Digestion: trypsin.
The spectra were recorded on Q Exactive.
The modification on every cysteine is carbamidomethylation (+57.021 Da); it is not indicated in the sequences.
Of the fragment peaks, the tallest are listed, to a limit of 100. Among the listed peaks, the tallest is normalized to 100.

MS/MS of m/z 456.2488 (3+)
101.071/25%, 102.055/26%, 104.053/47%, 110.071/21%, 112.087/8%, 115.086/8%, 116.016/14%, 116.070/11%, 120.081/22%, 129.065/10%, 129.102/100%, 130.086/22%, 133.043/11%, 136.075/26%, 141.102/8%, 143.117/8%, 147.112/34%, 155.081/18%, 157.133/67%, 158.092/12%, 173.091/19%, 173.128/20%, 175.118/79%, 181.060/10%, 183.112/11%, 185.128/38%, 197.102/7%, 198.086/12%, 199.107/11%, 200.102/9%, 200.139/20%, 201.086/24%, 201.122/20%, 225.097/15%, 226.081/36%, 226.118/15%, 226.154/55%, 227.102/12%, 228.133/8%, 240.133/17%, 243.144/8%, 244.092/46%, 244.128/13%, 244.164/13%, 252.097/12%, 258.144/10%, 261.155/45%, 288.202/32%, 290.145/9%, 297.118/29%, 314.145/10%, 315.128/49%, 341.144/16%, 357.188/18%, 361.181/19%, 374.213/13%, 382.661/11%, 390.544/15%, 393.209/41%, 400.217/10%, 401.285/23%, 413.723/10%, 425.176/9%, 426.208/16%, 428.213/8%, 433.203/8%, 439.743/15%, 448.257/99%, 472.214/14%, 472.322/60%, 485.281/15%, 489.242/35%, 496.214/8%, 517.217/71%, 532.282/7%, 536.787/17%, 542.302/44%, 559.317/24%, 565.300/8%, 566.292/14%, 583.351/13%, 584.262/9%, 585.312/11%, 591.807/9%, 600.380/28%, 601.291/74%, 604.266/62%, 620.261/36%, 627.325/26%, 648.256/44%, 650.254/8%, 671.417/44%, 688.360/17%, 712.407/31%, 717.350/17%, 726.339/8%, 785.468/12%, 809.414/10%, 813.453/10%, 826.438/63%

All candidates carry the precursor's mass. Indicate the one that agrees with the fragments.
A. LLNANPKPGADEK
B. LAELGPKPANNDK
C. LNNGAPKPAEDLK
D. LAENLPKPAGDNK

D: LAENLPKPAGDNK.

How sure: 0.99
Interpreted peaks: 102.055 is Imm-E | 129.102 is y1-H2O | 130.086 is y1-NH3 | 147.112 is y1 | 157.133 is a2 | 185.128 is b2 | 243.144 is y2-H2O | 244.128 is y2-NH3 | 261.155 is y2 | 400.217 is a4 | 413.723 is y8++ | 428.213 is b4 | 433.203 is y4 | 584.262 is y6-NH3 | 591.807 is y11++ | 601.291 is y6 | 627.325 is y12++ | 809.414 is y8-NH3 | 826.438 is y8
Likely co-fragmented peptide: RAECMLDQADR (3+, m/z 455.54): 175.118 is y1 | 290.145 is y2 | 357.188 is b3 | 361.181 is y3 | 489.242 is y4 | 517.217 is b4 | 604.266 is y5 | 648.256 is b5 | 717.350 is y6